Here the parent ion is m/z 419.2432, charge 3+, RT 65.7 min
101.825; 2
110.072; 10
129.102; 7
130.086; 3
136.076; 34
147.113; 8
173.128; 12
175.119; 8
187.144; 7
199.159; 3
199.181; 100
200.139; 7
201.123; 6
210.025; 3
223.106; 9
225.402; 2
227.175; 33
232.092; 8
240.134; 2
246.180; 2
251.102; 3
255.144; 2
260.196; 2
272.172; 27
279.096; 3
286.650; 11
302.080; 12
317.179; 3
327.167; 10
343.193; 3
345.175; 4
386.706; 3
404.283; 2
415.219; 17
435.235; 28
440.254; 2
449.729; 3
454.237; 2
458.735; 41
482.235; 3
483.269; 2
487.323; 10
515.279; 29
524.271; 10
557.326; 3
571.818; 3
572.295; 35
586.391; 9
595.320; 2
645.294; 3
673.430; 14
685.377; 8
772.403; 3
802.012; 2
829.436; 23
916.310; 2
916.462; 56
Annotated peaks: y1 +R (175.119), y7 (916.462), y7²⁺ (458.735), y8²⁺ +L (515.279), y9²⁺ +L (571.818), b2 +IL (227.175), y5-H2O (645.294), y7-H2O²⁺ (449.729), a2 (199.181)
Call: ILLRPFPDER [80%]; or other [20%]

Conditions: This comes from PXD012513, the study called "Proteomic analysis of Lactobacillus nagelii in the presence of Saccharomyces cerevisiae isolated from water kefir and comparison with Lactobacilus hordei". Recorded for this sample: organism: Liquorilactobacillus hordei; strain: TMW 1.1822; material: whole culture cells; treatment: none (single culture); time: 10 hour; medium: water kefir medium. Protease used: trypsin. Spectra were recorded on Q Exactive HF using HCD fragmentation.